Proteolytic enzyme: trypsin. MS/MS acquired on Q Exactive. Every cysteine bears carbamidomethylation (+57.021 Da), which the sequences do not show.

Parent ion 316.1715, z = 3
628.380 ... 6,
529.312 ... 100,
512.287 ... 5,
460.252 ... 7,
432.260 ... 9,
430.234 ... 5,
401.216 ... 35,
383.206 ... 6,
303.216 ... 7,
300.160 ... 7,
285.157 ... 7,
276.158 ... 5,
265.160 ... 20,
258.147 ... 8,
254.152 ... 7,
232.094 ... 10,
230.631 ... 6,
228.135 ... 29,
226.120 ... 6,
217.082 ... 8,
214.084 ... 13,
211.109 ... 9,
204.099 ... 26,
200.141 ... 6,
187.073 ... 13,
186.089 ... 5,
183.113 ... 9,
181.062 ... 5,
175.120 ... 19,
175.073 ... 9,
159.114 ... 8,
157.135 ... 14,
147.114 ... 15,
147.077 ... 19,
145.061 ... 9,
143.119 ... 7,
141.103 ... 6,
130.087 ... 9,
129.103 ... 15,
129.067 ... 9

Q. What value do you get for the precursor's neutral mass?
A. 945.493 Da, the result of (m/z minus 1.00728) times 3.

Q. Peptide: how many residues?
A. A total of 9 residues.

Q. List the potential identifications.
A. SSGSVPERK (99%)

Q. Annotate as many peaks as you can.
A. y1 = 147.114, y2 = 303.216, y3 = 432.260, y4 = 529.312, y4 2+ = 265.160, y5 = 628.380, y8 2+ = 430.234, b2 = 175.073, b3 = 232.094, y1-H2O = 129.103, y1-NH3 = 130.087, y4-NH3 = 512.287, b3-H2O = 214.084, a2 = 147.077, a3 = 204.099, int. SG = 145.061, int. PER = 383.206

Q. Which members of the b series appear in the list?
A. b2 and b3.

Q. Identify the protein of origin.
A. Malate dehydrogenase 1, mitochondrial (At1g53240, Q9ZP06), residues 23 to 31 (not unique: other genes encoding it, 3).